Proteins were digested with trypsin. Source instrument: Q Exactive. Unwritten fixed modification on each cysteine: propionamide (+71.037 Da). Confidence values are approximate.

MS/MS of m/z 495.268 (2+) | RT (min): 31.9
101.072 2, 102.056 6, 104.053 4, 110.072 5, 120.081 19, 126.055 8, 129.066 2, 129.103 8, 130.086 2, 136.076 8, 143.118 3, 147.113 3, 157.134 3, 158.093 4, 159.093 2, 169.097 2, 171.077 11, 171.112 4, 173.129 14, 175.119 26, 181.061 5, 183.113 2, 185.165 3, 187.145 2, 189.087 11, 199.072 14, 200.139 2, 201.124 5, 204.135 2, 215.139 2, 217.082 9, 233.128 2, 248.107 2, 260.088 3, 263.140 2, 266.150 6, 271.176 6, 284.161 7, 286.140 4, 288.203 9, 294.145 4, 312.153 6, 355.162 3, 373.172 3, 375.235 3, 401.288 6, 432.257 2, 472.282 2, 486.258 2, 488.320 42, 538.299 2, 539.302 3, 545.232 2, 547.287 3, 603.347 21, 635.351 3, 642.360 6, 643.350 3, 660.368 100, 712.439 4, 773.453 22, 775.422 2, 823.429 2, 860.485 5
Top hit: ESIGDSLLR
Estimated probability: 99%
Mods: none; Cleavages seen: 8 of 8
Assigned peaks: {"a1+": 102.056, "int(IG-CO)": 143.118, "y1-NH3+": 158.093, "int(IG)": 171.112, "int(SI-CO)": 173.129, "y1+": 175.119, "int(SI-H2O)": 183.113, "a2+": 189.087, "b2-H2O+": 199.072, "int(SI)": 201.124, "b2+": 217.082, "int(GDS)": 260.088, "y2-NH3+": 271.176, "int(IGD)": 286.140, "y2+": 288.203, "b3-H2O+": 312.153, "int(SIGD)": 373.172, "y3+": 401.288, "precursor-H2O++": 486.258, "y4+": 488.320, "y5+": 603.347, "y6-H2O+": 642.360, "y6+": 660.368, "y7+": 773.453, "y8+": 860.485}